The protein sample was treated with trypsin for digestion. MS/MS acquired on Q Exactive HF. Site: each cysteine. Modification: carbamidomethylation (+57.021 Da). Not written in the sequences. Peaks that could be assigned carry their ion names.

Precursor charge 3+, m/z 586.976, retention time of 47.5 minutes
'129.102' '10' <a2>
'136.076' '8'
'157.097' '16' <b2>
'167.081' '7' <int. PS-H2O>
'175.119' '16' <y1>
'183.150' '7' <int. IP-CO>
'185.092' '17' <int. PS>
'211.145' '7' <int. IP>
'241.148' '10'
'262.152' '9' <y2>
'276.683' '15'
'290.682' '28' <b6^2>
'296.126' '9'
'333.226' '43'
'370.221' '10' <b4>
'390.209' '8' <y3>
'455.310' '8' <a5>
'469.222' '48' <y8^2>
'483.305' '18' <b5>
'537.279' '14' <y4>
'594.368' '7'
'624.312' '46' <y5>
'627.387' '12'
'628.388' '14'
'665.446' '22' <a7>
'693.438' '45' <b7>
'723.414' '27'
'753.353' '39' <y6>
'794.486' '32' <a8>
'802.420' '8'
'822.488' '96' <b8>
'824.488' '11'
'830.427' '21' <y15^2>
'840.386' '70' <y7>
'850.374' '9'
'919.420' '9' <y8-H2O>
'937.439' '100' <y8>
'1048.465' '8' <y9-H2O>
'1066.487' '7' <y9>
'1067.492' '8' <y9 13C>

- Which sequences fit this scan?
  {"VGGRIPIEPSESFQSR": "very strong"}

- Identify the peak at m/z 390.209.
  The identity of the m/z 390.209 peak is y3: the last 3 residues (QSR), charge 1+.

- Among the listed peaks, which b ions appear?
  b2, b4, b5, b6, b7 and b8.

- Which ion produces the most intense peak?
  m/z 937.439 = y8; the last 8 residues (PSESFQSR), charge 1+.

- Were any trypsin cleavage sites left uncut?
  Total missed: 1 (after R4).